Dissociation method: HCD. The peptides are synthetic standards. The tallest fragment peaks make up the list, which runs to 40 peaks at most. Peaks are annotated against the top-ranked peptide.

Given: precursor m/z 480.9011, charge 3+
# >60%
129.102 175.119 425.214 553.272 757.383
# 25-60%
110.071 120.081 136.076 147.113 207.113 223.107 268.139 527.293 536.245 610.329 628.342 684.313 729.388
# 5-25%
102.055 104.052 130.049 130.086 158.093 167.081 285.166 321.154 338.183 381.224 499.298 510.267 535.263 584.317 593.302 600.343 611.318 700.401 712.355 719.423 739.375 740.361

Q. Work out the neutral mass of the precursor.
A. 1439.681 Da. Working: subtract the proton mass 1.00728 from the m/z, then multiply by 3.

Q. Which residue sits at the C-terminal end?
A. Arginine, written R.

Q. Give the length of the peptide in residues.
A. The peptide is 11 residues long.

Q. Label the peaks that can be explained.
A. y1 +R = 175.12, y2 +Y = 338.18, y3 +S = 425.21, y4 +Q = 553.27, y5 +M = 684.31, b2 +QR = 285.17, b4 +LE = 527.29, b5 +T = 628.34, b6 +E = 757.38, y1-17 = 158.09, y2-17 = 321.15, y4-18 = 535.26, y4-17 = 536.25, b2-17 = 268.14, b3-17 = 381.22, b4-17 = 510.27, b5-18 = 610.33, b5-17 = 611.32, b6-18 = 739.38, b6-17 = 740.36, a4 = 499.30, a5 = 600.34, a6 = 729.39, imm E = 102.06, imm M = 104.05, imm Y = 136.08

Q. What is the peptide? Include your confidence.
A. {"QRLETEMQSYR": "99%"}

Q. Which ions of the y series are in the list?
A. y1, y2, y3, y4 and y5.